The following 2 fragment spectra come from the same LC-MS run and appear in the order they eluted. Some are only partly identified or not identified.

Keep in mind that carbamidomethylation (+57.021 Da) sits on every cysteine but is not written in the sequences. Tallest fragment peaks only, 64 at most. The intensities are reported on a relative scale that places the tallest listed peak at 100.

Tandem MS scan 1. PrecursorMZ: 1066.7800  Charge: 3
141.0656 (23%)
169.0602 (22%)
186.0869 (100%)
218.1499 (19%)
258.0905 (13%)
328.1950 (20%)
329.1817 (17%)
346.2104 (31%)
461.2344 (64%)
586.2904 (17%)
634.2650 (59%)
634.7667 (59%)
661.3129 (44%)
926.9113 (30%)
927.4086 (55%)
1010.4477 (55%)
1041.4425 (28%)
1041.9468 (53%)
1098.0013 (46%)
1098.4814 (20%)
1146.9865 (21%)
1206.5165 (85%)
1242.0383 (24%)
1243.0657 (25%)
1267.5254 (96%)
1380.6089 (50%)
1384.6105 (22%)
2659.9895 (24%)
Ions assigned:
169.0602  b2-NH3
186.0869  b2
218.1499  y2
258.0905  int PC
328.1950  y3-H2O
329.1817  y3-NH3
346.2104  y3
461.2344  y4
634.2650  y11++
634.7667  y11++ M+1
661.3129  y6
926.9113  y16++
927.4086  y16++ M+1
1010.4477  y9
1041.4425  y18++
1041.9468  y18++ M+1
1146.9865  y20-NH3++
1267.5254  y11
1380.6089  y12
Possible peptides:
- ANMDNGNATDINDNRSDLPCGYEAEDQAK - 90%
Explained intensity: 75%; Protein match: Kinesin heavy chain isoform 5A (KIF5A, Q12840)

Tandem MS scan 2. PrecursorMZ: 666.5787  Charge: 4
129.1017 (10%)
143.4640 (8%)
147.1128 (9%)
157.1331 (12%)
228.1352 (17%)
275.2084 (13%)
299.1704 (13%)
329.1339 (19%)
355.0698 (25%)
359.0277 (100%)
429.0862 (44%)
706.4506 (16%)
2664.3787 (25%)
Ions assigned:
129.1017  y1-H2O
147.1128  y1
228.1352  b2
275.2084  y2
299.1704  b3
Possible peptides:
- VQALEEANNDLENKIQDWYDKK - 60%
- other - 40%

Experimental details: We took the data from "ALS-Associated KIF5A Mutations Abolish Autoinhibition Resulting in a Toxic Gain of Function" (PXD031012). This sample is of Homo sapiens origin. Anti-V5 immunoprecipitation from transfected SK-N-AS lysates, soft elution, short SDS-PAGE, in-gel trypsin digestion; nanoAcquity C18 nanoLC, 90 min gradient, Q Exactive positive ESI, top-10 DDA with HCD. The sample: strain: SK-N-AS; material: cell lysate; genotype: V5-KIF5A wild type; treatment: anti-V5 immunoprecipitation; time: 24 h after transfection; extract: V5 immunoprecipitate eluate; method: nanoLC C18, positive mode, DDA, Q Exactive. The proteins underwent trypsin digestion.